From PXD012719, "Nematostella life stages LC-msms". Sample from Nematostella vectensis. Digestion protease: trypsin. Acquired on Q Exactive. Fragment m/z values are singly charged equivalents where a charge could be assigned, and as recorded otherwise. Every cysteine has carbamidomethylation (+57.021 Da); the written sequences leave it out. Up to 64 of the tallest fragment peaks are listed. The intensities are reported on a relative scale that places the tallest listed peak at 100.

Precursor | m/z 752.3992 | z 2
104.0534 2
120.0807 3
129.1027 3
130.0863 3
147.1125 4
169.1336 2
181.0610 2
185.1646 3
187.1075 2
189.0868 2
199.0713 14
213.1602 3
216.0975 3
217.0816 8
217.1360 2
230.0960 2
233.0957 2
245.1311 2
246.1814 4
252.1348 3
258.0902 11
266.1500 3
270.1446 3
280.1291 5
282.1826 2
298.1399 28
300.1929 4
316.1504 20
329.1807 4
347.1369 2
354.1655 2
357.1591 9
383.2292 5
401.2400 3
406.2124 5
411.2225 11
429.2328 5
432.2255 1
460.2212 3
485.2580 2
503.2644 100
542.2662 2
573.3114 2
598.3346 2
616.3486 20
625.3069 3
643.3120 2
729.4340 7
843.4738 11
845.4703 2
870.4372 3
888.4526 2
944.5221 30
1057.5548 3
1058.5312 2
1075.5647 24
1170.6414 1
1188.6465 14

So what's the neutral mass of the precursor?
First m/z − 1.00728, then × 2: 1502.784 Da.

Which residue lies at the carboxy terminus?
The residue is lysine (K).

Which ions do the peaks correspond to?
{"y_1 +K": 147.11, "y_2 +V": 246.18, "y_3 +C": 406.21, "y_4 +P": 503.26, "y_5 +L": 616.35, "y_6 +I": 729.43, "y_7 +N": 843.47, "y_8 +T": 944.52, "y_9 +M": 1075.56, "y_10 +L": 1188.65, "b_2 +ES": 217.08, "b_3 +V": 316.15, "b_4 +L": 429.23, "b_8": 888.45, "y_1-H2O": 129.10, "y_1-NH3": 130.09, "y_9-H2O": 1057.55, "y_9-NH3": 1058.53, "y_10-H2O": 1170.64, "b_2-H2O": 199.07, "b_3-H2O": 298.14, "b_4-H2O": 411.22, "b_5-H2O": 542.27, "b_6-H2O": 643.31, "b_8-H2O": 870.44, "a_2": 189.09, "a_4": 401.24, "int(VL-CO)": 185.16, "int(SV)": 187.11, "int(VL)": 213.16, "int(TN)": 216.10, "int(LM-CO)": 217.14, "int(PC-CO)": 230.10, "int(MT)": 233.10, "int(LM)": 245.13, "int(PC)": 258.09, "int(SVL-H2O)": 282.18, "int(SVL)": 300.19, "int(TNI)": 329.18, "int(MTN)": 347.14, "int(PCV)": 357.16, "int(LMTN)": 460.22, "imm(M)": 104.05}

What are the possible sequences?
ESVLMTNILPCVK, 0.99

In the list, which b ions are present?
b2, b3, b4 and b8.

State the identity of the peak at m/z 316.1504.
m/z 316.1504 is identified as b_3, representing the first 3 residues (ESV), charge 1+.

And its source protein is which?
Phosphatase PP2A regulatory subunit A/Splicing factor 3B subunit 1-like HEAT repeat domain-containing protein (NEMVEDRAFT_v1g237453, A7SRI7), residues 319 to 331.

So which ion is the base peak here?
Peak m/z 503.2644 -> y_4: the last 4 residues (PCVK), charge 1+.